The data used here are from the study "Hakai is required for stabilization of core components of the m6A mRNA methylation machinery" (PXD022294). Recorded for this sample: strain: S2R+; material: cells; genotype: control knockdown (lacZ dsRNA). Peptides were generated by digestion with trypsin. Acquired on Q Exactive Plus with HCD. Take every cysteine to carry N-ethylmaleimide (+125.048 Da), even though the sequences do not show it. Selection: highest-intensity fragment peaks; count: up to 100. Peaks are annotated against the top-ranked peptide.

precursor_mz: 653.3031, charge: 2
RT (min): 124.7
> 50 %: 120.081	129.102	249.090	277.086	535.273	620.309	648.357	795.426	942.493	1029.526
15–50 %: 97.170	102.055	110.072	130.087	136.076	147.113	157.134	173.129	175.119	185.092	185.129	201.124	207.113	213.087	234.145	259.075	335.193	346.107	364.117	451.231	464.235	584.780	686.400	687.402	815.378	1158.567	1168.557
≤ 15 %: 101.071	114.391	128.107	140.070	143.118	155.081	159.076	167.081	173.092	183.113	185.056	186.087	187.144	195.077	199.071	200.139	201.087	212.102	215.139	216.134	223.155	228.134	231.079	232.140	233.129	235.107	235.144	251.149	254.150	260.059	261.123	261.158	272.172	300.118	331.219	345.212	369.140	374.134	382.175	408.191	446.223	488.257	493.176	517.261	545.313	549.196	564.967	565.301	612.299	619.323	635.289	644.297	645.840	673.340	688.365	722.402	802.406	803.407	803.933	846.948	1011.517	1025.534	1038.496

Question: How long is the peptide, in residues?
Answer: Peptide length = 11 residues.

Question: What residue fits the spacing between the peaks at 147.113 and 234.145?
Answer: The gap comes to 87.032. The residue that fits is serine (S), residue mass 87.032.

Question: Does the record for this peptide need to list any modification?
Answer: Yes, the following: oxidation on M1.

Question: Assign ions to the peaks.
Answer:
- 147.113: y1 +K
- 234.145: y2 +S
- 335.193: y3 +T
- 464.235: y4 +E
- 535.273: y5 +A
- 648.357: y6 +L
- 795.426: y7 +F
- 942.493: y8 +F
- 1029.526: y9 +S
- 1158.567: y10 +E
- 277.086: b2 +M(+15.99)E
- 364.117: b3 +S
- 129.102: y1-H2O
- 130.087: y1-NH3
- 216.134: y2-H2O
- 446.223: y4-H2O
- 517.261: y5-H2O
- 1011.517: y9-H2O
- 213.087: b2-CH4SO
- 259.075: b2-H2O
- 300.118: b3-CH4SO
- 346.107: b3-H2O
- 493.176: b4-H2O
- 249.090: a2
- 644.297: parent-H2O 2+
- 157.134: int(LA-CO)
- 173.092: int(AE-CO)
- 185.129: int(LA)
- 201.087: int(AE)
- 207.113: int(SF-CO)
- 235.107: int(SF)
- 261.158: int(FL)
- 382.175: int(SFF)
- 102.055: Imm-E
- 120.081: Imm-F

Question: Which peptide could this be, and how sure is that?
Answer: M(+15.99)ESFFLAETSK
Probability correct: 99%

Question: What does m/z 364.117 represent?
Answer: The ion b3 gives the peak at m/z 364.117; it corresponds to the first 3 residues (MES), charge 1+.